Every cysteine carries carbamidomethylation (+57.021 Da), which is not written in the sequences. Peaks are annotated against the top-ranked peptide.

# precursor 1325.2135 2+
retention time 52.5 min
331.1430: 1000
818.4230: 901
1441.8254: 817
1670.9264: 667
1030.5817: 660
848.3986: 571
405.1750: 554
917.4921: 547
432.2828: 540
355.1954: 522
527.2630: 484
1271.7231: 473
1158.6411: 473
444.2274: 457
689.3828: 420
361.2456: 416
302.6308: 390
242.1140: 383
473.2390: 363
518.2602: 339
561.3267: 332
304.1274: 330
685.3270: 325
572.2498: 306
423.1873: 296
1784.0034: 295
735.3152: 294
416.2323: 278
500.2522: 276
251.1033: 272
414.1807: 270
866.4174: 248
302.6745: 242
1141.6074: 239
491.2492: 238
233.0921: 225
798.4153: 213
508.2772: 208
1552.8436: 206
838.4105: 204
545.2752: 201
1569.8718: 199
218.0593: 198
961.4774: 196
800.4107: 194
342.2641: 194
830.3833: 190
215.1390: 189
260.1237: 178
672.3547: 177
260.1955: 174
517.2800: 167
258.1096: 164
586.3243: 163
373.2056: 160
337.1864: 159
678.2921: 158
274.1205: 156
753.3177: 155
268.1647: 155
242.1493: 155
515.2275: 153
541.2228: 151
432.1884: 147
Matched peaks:
y(2)	260.20
y(3)	361.25
y(4)	432.28
y(5)	561.33
y(6)	689.38
y(7)	818.42
y(8)	917.49
y(9)	1030.58
y(10)	1158.64
y(11)	1271.72
y(13)	1441.83
y(14)	1569.87
y(15)	1670.93
y(16)	1784.00
b(2)	251.10
b(4)	423.19
b(7)	753.32
b(8)	866.42
y(6)-NH3	672.35
y(7)-H2O	800.41
y(10)-NH3	1141.61
y(14)-NH3	1552.84
b(2)-H2O	233.09
b(3)-H2O	304.13
b(4)-H2O	405.18
b(5)-H2O	518.26
b(6)-H2O	678.29
b(7)-H2O	735.32
b(8)-H2O	848.40
b(9)-H2O	961.48
a(8)	838.41
int. TL	215.14
int. CG	218.06
int. SAT-H2O	242.11
int. LQ	242.15
int. EQ	258.11
int. SAT	260.12
int. LC	274.12
int. LCG	331.14
int. SATL	373.21
int. TLCG	432.19
int. LCGL	444.23
Putative peptide: YSATLCGLITQGLLQLVEQEATIK
Probability correct: 99%
Modifications: only the fixed ones | Formula: C117H197N29O38S | Calculated monoisotopic mass: 2648.4095 Da | Share of listed intensity explained: 72% | Bond coverage: 17 of 23 | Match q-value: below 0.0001 | Neutral mass: 2648.412 Da | Order not fixed by the main ion series: Y1-S2, A3-T4, L5-G7, G12-L13, I23-K24

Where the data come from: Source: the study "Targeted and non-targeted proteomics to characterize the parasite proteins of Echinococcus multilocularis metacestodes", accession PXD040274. The sample derives from Echinococcus multilocularis. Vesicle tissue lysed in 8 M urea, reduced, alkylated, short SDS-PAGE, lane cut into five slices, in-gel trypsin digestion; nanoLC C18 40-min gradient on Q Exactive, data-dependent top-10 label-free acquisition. Conditions of this sample: material: metacestode vesicle tissue; method: nanoLC C18, Q Exactive, data-dependent label-free. Peptides were produced with trypsin as the protease. The spectra were recorded with HCD fragmentation.